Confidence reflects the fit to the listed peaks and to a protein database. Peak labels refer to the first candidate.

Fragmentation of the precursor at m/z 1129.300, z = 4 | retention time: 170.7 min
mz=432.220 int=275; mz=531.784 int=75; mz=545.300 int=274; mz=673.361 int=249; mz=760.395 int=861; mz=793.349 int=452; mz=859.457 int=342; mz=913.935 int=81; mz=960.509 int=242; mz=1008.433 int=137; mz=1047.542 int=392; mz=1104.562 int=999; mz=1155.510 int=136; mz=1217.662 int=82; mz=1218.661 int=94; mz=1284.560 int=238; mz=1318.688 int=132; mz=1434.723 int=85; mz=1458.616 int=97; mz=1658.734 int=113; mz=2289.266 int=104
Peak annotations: 432.220 = y3, 545.300 = y4, 673.361 = y5, 760.395 = y6, 859.457 = y7, 960.509 = y8, 1047.542 = y9, 1104.562 = y10, 1217.662 = y11, 1318.688 = y12, 793.349 = b7, 1008.433 = b9, 1155.510 = b10, 1284.560 = b11, 1458.616 = b13, 1658.734 = b15, 1218.661 = y11 isotope
Assignment: DSGRDYVSQFESSSLGQQLNLNLLENWDTLGSTVSQLQER
How sure: 90%
Next best: none
PTMs: none
Calculated monoisotopic mass: 4513.1633 Da
Explained intensity: 94%
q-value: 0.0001
Neutral mass: 4513.171 Da
Stretches of unproven order: D1-V7, S8-Q9, S14-L15, G16-D28, Q38-R40

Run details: Protease: trypsin. Run on Q Exactive Plus.